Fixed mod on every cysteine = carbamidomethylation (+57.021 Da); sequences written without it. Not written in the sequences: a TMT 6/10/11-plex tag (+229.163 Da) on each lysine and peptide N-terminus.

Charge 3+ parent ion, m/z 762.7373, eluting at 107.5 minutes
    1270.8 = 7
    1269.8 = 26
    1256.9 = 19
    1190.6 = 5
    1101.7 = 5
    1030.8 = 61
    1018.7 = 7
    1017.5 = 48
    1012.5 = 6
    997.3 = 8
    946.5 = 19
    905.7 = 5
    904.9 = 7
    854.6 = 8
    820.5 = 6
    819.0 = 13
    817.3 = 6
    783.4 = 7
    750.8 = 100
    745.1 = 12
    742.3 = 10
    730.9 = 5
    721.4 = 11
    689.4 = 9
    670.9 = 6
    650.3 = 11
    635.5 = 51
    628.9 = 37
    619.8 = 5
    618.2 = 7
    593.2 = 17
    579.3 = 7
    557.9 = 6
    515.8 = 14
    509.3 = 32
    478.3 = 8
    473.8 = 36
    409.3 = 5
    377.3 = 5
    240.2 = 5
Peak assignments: 377.3 (y3), 473.8 (b6 2+), 478.3 (y4), 509.3 (b7 2+), 515.8 (y10 2+), 579.3 (y5), 593.2 (b9 2+), 618.2 (b3), 619.8 (b10-H2O 2+), 628.9 (b10 2+), 635.5 (y13 2+), 650.3 (y6), 670.9 (y14 2+), 689.4 (b4), 721.4 (y7), 783.4 (b13 2+), 817.3 (b5), 819.0 (b14 2+), 820.5 (y8), 854.6 (b15 2+), 904.9 (b16 2+), 946.5 (b6), 997.3 (b18-H2O 2+), 1012.5 (y10-H2O), 1017.5 (b7), 1018.7 (b7 13C), 1030.8 (y10), 1101.7 (y11), 1256.9 (b10), 1269.8 (y13), 1270.8 (y13 13C)
Sequences that fit:
* DLCAQEAPAAPLVAATTTTR | very strong
Chemical formula: C94[13C]4H165N26[15N]O33S
Precursor error: +0.5 ppm
Explained intensity: 77%
Bond coverage: 13 of 19
Protein: Cell surface protein (PAPYR_6974, A0ABQ8UHX6)
Residues: 458-477
Taxon: Paratrimastix pyriformis
Precursor neutral mass: 2285.190 Da

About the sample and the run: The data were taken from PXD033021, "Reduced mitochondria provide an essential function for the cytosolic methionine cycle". The sample was sourced from Paratrimastix pyriformis. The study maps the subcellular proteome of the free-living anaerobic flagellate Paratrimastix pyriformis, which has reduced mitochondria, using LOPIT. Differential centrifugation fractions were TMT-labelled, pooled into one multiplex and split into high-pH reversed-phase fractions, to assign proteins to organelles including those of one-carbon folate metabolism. The sample: material: cells; tmt channels: differential centrifugation subcellular fractions (LOPIT). The proteins were cleaved with trypsin. Instrument: Orbitrap Fusion; fragmentation: CID. Fragment tolerance: 0.5 m/z.